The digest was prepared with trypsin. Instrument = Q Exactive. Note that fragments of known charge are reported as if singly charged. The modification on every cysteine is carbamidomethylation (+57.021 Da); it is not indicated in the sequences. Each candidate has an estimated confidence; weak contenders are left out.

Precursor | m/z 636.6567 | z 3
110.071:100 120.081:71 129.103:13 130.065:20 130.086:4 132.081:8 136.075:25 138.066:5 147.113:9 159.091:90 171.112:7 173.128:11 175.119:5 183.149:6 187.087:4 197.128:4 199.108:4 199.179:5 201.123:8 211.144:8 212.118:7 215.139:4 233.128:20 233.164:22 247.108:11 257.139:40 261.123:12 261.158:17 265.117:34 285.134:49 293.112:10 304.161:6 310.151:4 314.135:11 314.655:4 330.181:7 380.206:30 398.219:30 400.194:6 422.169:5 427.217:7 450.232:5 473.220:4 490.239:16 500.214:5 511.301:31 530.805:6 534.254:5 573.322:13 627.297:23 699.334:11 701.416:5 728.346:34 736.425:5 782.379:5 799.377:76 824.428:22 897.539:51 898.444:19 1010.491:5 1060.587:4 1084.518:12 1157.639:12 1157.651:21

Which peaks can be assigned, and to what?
{"y2 +RE": 304.161, "y3 +W": 490.239, "y4 +H": 627.297, "y5 +T": 728.346, "y6 +A": 799.377, "y6(2+)": 400.194, "y7 +V": 898.444, "y8 +W": 1084.518, "y11(2+) +PTD": 699.334, "b2 +HF": 285.134, "b3 +I": 398.219, "b4 +L": 511.301, "b7 +PTD": 824.428, "y8-17(2+)": 534.254, "b3-18": 380.206, "a2": 257.139, "int. VA": 171.112, "int. LP-28": 183.149, "int. PT": 199.108, "int. LP": 211.144, "int. FI-28": 233.164, "int. FI": 261.158, "int. ATH": 310.151, "int. PTD": 314.135, "int. LPTD": 427.217, "int. PTDW": 500.214, "immonium H": 110.071, "immonium F": 120.081, "immonium W": 159.091}

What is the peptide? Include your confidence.
HFILPTDWVATHWRE
Confidence: confident

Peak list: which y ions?
y2, y3, y4, y5, y6, y7, y8 and y11.

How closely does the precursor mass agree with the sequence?
The mass error is +0.2 ppm, as the calculated m/z is 636.6566.